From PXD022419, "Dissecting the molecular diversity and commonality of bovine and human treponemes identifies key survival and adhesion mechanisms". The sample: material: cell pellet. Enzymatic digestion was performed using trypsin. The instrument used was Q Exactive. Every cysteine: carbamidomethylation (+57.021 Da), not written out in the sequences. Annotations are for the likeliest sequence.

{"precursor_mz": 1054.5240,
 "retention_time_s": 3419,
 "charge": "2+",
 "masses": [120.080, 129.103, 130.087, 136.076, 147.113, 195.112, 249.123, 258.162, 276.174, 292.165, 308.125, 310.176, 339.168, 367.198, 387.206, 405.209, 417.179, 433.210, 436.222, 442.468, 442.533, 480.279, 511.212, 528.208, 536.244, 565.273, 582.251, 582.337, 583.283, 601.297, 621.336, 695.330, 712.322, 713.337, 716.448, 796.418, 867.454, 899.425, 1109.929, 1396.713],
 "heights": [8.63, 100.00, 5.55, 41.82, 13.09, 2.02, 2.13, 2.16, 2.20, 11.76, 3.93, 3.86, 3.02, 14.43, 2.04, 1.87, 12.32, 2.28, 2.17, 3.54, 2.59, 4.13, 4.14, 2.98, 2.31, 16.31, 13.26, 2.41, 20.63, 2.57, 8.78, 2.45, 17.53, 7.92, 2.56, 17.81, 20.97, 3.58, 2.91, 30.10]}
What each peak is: 147.113 y1, 310.176 y2, 367.198 y3, 480.279 y4, 796.418 y8, 867.454 y9, 1396.713 y14, 308.125 b3, 436.222 b4, 583.283 b5, 712.322 b6, 129.103 y1-H2O, 130.087 y1-NH3, 292.165 y2-H2O, 565.273 b5-H2O, 417.179 int. PGFD, 433.210 int. GFDI, 601.297 int. PGFDIA, 120.080 immonium F, 136.076 immonium Y
Match: SGYKFEPGFDIAGGTTLGYK
Est. probability: 99%
Precursor mass error: +3.4 ppm | Intensity explained: 82% | Measured neutral mass: 2107.033 Da